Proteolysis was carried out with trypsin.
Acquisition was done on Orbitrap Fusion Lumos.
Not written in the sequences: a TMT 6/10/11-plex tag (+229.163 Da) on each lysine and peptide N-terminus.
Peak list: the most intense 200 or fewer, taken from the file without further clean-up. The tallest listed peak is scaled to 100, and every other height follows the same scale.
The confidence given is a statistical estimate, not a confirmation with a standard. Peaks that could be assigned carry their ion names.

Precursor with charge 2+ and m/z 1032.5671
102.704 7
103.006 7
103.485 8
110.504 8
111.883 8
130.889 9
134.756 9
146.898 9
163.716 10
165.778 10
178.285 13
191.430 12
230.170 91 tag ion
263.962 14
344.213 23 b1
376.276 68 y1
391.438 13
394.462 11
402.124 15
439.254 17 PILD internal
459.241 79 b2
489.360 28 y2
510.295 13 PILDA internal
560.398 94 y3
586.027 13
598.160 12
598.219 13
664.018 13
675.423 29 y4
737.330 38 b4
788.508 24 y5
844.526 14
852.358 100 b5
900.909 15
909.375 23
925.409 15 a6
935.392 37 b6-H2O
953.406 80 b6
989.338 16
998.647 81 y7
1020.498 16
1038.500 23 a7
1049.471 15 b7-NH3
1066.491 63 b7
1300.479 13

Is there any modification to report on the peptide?
Nope.

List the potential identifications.
NDYDDTIPILDALK (99%)

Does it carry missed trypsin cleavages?
It has none.